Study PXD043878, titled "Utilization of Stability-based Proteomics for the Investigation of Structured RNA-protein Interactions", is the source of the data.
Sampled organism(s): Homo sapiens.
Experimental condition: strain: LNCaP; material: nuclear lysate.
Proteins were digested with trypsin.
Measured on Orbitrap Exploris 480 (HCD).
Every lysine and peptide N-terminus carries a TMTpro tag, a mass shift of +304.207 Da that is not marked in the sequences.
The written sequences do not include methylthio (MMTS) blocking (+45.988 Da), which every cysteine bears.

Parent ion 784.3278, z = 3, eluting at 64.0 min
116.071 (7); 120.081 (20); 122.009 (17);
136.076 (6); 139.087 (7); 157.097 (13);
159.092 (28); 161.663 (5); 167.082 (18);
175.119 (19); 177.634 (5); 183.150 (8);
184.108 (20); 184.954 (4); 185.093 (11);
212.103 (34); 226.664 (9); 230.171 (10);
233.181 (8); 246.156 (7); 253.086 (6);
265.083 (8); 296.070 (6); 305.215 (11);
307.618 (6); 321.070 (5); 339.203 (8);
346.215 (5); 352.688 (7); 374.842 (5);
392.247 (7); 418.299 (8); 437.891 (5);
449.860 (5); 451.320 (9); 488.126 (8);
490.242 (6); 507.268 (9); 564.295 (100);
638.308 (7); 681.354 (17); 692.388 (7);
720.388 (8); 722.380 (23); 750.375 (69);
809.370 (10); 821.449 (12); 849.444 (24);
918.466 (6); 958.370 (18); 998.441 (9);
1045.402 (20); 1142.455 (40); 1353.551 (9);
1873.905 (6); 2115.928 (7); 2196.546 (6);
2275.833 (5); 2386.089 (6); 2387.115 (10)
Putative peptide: SGDWVCPNPSCGNMNFAR
Posterior probability: 99%
Other contenders: -
Modifications: only the fixed ones; Calculated mass: 2349.9746 Da; Organism: Homo sapiens; Stretches of unproven order: G2-D3, P7-N8, G12-N13, N15-F16
Fragment assignments: 120.08 -> imm F | 157.10 -> internal-PS-CO | 159.09 -> imm W | 167.08 -> internal-PS-H2O | 175.12 -> y1 | 184.11 -> internal-PN-CO | 185.09 -> internal-PS | 212.10 -> internal-PN | 246.16 -> y2 | 305.22 -> tag ion | 321.07 -> internal-CGN | 392.25 -> b1 | 490.24 -> y4-NH3 | 507.27 -> y4 | 564.30 -> b3 | 638.31 -> y5 | 722.38 -> a4 | 750.38 -> b4 | 809.37 -> y7 | 821.45 -> a5 | 849.44 -> b5 | 958.37 -> y8 | 998.44 -> b6 | 1045.40 -> y9 | 1142.46 -> y10 | 1353.55 -> y12